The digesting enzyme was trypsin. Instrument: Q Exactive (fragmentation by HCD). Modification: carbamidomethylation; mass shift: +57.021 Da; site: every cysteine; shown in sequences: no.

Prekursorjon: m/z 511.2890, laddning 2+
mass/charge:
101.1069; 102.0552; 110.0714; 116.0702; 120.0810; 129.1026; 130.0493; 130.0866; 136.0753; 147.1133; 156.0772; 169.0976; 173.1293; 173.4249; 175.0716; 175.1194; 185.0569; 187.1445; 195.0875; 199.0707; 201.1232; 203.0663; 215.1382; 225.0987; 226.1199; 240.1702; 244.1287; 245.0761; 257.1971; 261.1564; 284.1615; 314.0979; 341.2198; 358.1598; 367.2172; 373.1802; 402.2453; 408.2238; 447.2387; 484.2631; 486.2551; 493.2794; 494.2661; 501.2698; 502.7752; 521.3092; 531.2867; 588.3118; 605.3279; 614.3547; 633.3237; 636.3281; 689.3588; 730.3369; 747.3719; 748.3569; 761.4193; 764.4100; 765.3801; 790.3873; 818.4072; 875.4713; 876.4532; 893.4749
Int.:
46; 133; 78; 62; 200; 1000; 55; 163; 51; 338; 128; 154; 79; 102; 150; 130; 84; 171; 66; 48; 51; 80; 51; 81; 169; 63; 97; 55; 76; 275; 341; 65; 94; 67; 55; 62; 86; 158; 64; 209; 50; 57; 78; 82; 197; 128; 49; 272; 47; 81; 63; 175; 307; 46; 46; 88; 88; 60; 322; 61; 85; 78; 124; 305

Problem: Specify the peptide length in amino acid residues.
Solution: Its length is 8 residues.

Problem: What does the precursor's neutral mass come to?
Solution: 1020.563 Da, from (m/z − 1.00728) × 2.

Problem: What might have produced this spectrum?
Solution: KKEDIFNK - 0.99

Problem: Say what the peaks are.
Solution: a1 = 101.11 | imm(E) = 102.06 | imm(F) = 120.08 | y1-H2O = 129.10 | y1-NH3 = 130.09 | y1 = 147.11 | b2-NH3 = 240.17 | y2-NH3 = 244.13 | b2 = 257.20 | y2 = 261.16 | int EDI = 358.16 | y3 = 408.22 | y7++ = 447.24 | int KEDI = 486.26 | b4 = 501.27 | precursor-NH3++ = 502.78 | y4 = 521.31 | b5 = 614.35 | y5 = 636.33 | y6-H2O = 747.37 | y6-NH3 = 748.36 | b6 = 761.42 | y6 = 765.38 | b7 = 875.47 | y7-NH3 = 876.45 | y7 = 893.47

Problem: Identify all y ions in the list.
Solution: y1, y2, y3, y4, y5, y6 and y7.

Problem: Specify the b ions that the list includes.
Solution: b2, b4, b5, b6 and b7.

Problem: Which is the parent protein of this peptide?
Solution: S5 DRBM domain-containing protein (At1g64880, A0A178WD24), residues 160 to 167 (shared; other genes: 2).

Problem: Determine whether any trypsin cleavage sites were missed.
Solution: 2 altogether: after K1 and K2.